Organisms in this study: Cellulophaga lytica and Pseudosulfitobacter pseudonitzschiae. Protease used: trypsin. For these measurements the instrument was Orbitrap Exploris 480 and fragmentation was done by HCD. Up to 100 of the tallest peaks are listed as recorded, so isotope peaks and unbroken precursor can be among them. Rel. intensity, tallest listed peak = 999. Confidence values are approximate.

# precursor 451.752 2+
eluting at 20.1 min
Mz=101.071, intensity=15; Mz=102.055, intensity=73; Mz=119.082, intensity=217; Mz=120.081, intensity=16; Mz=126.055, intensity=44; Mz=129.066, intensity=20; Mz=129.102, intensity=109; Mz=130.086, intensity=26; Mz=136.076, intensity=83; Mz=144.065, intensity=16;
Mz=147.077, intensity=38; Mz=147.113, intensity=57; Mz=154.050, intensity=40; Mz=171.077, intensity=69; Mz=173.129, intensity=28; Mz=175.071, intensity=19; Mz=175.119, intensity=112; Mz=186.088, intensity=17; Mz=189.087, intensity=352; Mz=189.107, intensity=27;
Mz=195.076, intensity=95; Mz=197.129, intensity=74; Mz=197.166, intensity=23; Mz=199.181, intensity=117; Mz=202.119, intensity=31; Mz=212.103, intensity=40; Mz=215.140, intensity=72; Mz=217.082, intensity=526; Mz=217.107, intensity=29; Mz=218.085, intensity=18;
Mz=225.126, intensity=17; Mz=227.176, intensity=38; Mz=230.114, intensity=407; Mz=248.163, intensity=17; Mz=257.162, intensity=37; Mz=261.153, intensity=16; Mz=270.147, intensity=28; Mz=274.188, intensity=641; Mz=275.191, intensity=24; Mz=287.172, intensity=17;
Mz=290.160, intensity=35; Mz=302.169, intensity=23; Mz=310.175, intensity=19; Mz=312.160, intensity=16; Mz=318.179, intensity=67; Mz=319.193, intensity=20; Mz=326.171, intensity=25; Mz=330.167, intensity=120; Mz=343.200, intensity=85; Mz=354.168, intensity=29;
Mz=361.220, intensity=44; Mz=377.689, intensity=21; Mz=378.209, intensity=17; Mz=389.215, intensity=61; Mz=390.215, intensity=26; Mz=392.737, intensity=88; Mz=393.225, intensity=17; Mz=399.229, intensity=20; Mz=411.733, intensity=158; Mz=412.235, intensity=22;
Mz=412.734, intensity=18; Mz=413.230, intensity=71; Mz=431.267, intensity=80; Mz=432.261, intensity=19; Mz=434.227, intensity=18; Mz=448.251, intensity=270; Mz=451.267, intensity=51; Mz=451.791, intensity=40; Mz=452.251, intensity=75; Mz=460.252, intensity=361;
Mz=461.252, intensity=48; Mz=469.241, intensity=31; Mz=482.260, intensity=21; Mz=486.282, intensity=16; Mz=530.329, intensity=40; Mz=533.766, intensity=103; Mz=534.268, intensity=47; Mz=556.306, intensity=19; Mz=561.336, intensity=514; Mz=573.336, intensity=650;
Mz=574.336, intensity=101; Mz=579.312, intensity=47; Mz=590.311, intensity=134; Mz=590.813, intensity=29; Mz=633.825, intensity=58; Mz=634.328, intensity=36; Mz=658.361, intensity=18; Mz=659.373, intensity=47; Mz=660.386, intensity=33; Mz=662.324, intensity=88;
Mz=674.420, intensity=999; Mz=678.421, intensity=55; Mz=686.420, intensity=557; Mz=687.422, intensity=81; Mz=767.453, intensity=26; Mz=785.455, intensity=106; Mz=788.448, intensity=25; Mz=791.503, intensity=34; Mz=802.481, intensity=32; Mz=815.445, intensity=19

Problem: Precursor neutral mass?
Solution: The value is 901.489 Da, the product of (m/z − 1.00728) and 2.

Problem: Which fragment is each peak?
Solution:
m/z 102.055: imm E
m/z 175.119: y(1)
m/z 189.087: a(2)
m/z 217.082: b(2)
m/z 218.085: b(2) M+1
m/z 257.162: y(2)-NH3
m/z 274.188: y(2)
m/z 275.191: y(2) M+1
m/z 287.172: y(5)²⁺
m/z 302.169: a(3)
m/z 330.167: b(3)
m/z 389.215: y(3)
m/z 390.215: y(3) M+1
m/z 399.229: y(7)-H2O²⁺
m/z 460.252: y(4)
m/z 461.252: y(4) M+1
m/z 556.306: y(5)-NH3
m/z 573.336: y(5)
m/z 574.336: y(5) M+1
m/z 686.420: y(6)
m/z 687.422: y(6) M+1

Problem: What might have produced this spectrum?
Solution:
  SEIIADVR | very high, 99%

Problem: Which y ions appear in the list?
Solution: y1, y2, y3, y4, y5 and y6.

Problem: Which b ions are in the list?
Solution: b2 and b3.

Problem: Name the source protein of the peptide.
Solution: Large ribosomal subunit protein bL21 (rplU, F0RE87, Cellulophaga lytica), residues 170 to 177.